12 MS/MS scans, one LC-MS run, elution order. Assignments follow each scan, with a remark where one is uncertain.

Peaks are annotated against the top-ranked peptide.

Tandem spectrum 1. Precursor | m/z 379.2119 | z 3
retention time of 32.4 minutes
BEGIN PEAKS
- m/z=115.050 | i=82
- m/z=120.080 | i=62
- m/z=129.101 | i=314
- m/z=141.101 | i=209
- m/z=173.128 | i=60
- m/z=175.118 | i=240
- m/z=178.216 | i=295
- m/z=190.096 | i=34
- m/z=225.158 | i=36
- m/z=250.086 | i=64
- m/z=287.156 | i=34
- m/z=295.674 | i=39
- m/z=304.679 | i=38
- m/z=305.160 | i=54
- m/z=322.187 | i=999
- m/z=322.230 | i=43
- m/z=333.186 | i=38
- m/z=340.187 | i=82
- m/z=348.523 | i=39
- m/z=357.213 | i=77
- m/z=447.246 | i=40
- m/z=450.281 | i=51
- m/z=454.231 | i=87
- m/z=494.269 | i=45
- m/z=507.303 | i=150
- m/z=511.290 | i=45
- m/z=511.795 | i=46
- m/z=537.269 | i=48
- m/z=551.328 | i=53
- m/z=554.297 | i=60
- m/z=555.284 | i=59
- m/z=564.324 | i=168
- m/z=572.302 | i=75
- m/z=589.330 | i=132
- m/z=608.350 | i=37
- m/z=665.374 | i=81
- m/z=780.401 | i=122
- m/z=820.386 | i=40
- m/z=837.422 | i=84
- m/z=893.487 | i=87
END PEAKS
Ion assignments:
y1: 175.118
y2: 322.187
y3: 564.324
y4: 665.374
y4^2: 333.186
b3: 357.213
b5: 572.302
y2-NH3: 305.160
b2-NH3: 225.158
b3-NH3: 340.187
b4-NH3: 454.231
b5-H2O: 554.297
immonium F: 120.080
Proposed peptides:
  KLDNTK[+114.0429]FR 0.98

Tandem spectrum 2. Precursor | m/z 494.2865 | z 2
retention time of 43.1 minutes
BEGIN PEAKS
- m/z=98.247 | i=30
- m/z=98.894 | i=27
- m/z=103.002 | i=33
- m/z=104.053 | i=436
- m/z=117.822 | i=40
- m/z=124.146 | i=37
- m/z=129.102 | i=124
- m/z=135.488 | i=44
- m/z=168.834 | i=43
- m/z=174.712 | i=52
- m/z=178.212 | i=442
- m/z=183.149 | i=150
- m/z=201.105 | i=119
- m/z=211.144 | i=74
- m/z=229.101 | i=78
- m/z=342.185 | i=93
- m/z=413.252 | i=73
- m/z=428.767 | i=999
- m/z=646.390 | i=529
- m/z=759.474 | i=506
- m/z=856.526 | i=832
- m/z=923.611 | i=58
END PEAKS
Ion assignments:
y5: 646.390
y6: 759.474
y7: 856.526
y7^2: 428.767
b2: 229.101
b3: 342.185
y1-H2O: 129.102
a2: 201.105
int PL-CO: 183.149
int PL: 211.144
int LGK[+114.0429]: 413.252
immonium M: 104.053
Proposed peptides:
  MPLGK[+114.0429]LSK 0.85

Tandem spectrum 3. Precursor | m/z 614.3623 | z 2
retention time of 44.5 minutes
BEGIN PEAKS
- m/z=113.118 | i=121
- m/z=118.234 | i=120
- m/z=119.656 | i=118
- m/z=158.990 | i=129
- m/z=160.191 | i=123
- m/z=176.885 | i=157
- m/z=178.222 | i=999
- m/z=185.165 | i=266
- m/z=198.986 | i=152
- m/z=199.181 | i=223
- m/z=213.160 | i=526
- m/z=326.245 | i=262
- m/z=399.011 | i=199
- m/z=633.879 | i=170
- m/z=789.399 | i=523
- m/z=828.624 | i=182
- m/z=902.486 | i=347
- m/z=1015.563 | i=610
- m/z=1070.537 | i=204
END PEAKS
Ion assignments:
y6: 789.399
y7: 902.486
y8: 1015.563
b2: 213.160
b3: 326.245
a2: 185.165
Proposed peptides:
  LVLINK[+114.0429]SGNR 0.90

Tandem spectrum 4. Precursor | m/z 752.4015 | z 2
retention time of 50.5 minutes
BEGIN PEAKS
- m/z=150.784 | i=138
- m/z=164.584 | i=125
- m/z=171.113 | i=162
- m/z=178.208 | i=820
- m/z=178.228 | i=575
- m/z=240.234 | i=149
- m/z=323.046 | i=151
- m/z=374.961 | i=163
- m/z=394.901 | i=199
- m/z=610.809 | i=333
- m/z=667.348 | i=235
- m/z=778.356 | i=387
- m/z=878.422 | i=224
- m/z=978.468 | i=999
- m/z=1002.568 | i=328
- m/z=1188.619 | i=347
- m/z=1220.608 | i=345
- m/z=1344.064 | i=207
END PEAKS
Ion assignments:
y7: 778.356
y9: 978.468
y10: 1220.608
y10^2: 610.809
y11^2: 667.348
b2: 171.113
Proposed peptides:
  VAIK[+114.0429]TVNEAASMR 0.90

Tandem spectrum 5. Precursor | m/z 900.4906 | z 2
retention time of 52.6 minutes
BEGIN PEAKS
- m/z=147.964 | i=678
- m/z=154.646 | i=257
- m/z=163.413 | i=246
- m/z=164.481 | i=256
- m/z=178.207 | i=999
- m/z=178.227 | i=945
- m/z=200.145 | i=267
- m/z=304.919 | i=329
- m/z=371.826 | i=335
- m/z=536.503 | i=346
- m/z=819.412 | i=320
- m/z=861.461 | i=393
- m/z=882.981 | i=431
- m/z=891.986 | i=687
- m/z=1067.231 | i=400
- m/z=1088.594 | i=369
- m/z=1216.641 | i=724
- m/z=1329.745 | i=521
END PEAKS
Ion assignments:
y6: 861.461
y8: 1088.594
y9: 1216.641
y10: 1329.745
p-NH3^2: 891.986
Proposed peptides:
  QVATALQNLQTK[+114.0429]TNR 0.90

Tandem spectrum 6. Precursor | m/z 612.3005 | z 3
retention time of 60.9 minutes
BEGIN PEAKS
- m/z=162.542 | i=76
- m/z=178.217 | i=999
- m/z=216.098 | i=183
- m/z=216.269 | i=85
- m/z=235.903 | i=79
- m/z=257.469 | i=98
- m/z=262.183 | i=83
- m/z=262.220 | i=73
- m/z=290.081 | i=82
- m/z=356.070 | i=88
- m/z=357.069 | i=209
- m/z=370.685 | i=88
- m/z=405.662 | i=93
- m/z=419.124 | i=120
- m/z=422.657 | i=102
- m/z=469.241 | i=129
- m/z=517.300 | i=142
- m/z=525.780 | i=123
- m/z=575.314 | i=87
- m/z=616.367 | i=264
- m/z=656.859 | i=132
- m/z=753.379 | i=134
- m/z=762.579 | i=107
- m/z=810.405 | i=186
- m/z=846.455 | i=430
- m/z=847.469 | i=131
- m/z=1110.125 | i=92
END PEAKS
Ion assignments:
y4: 517.300
y5: 616.367
y7: 846.455
y12^2: 810.405
b2: 216.098
y10-H2O^2: 656.859
int C[+57.0215]EE: 419.124
Proposed peptides:
  SQC[+57.0215]EELK[+114.0429]TEVEQLK 0.90

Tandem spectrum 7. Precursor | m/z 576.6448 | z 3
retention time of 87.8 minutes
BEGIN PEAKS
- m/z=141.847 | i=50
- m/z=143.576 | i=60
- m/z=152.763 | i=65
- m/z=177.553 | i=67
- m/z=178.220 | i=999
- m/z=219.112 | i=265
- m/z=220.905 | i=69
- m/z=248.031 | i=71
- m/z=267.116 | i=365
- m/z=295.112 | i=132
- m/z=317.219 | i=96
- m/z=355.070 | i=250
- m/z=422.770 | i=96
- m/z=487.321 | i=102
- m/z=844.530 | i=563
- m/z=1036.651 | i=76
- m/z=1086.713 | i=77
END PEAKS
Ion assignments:
y3: 317.219
y5: 487.321
y8: 844.530
y8^2: 422.770
b2: 295.112
a2: 267.116
Proposed peptides:
  YMEAFK[+114.0429]PFLGIGLK 0.90

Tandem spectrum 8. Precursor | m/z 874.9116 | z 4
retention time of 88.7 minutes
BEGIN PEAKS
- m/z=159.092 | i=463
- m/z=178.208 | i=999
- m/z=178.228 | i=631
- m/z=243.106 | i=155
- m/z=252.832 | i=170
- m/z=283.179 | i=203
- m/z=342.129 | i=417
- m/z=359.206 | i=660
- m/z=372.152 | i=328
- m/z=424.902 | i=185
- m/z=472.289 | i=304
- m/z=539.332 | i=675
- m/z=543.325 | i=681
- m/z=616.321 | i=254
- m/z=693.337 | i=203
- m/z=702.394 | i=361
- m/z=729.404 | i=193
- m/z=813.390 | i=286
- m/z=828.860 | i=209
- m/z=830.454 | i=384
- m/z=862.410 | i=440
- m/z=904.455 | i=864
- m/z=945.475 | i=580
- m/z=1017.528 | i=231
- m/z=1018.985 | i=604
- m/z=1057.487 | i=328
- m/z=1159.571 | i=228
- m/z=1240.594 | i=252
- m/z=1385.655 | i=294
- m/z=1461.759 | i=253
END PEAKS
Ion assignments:
y3: 359.206
y4: 472.289
y5: 543.325
y6: 729.404
y7: 830.454
y8: 945.475
y10: 1159.571
y12: 1385.655
y12^2: 693.337
b2: 243.106
b3: 372.152
b14^2: 862.410
int DPE: 342.129
immonium W: 159.092
Proposed peptides:
  NQEIPHK[+114.0429]GAFC[+57.0215]DLVWSDPEDVDTWAISPR 0.90

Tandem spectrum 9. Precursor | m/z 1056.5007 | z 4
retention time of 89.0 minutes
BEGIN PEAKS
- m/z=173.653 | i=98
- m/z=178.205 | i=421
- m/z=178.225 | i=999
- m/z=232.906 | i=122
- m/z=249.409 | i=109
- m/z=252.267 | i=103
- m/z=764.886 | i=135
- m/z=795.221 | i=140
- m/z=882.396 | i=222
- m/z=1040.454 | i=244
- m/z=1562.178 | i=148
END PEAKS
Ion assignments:
y7: 882.396
y9: 1040.454
b13^2: 764.886
Proposed peptides:
  ALEM[+15.9949]SLAETK[+114.0429]PQVPSC[+57.0215]QEEEDLALAQALSASEAEYQR 0.60

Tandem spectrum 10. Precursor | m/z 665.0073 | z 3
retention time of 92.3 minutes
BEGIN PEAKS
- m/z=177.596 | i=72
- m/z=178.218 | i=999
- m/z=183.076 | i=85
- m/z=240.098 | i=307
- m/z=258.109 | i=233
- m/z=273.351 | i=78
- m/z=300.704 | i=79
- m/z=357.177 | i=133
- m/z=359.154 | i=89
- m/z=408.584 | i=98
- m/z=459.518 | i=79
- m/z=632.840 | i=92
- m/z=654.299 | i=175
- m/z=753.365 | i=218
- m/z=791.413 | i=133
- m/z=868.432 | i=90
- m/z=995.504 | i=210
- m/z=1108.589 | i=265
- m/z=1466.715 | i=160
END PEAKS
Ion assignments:
y5: 654.299
y6: 753.365
y7: 995.504
y8: 1108.589
y10^2: 632.840
y12: 1466.715
b3: 258.109
b4: 357.177
b2-H2O: 183.076
b3-H2O: 240.098
int VSDG: 359.154
Proposed peptides:
  [+42.0106]-ASGVAVSDGVIK[+114.0429]VFNDMK 0.90

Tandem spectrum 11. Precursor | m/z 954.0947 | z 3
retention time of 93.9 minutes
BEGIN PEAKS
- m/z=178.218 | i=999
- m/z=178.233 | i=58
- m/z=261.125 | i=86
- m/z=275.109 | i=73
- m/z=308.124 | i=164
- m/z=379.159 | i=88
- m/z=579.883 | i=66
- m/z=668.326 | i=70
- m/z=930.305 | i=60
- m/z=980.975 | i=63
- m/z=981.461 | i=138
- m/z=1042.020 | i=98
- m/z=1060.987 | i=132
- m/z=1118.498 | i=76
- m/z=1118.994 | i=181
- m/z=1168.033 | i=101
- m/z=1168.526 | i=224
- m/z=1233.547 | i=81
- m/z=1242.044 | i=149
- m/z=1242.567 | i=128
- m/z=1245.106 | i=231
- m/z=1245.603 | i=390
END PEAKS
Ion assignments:
y6: 668.326
y16^2: 980.975
y17^2: 1060.987
y18^2: 1118.498
y19^2: 1168.033
b3: 308.124
b4: 379.159
y18^2 isotope: 1118.994
y19^2 isotope: 1168.526
Proposed peptides:
  SGYAFVDC[+57.0215]PDEHWAMK[+114.0429]AIETFSGK 0.90

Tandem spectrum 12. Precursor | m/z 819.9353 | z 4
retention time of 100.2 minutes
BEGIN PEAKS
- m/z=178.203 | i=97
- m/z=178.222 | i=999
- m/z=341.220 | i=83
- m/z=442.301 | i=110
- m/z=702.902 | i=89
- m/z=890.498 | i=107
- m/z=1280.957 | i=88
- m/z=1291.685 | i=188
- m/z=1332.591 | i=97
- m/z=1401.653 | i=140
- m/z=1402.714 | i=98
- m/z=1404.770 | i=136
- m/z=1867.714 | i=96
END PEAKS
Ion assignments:
y7: 890.498
y11: 1291.685
y12: 1404.770
b4: 442.301
Proposed peptides:
  KISIPVDISDSDMMLNIINSSITTK[+114.0429]AISR 0.60

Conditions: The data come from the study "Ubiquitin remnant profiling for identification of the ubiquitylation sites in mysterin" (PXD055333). Taxon: Homo sapiens. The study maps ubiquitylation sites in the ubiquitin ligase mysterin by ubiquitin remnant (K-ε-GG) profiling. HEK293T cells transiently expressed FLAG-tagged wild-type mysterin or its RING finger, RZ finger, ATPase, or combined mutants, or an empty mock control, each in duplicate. Sample details: strain: HEK293T; material: cells; extract: K-ε-GG ubiquitin remnant peptide enrichment. For digestion, trypsin was used. Instrument and fragmentation method: Orbitrap Fusion Lumos, HCD.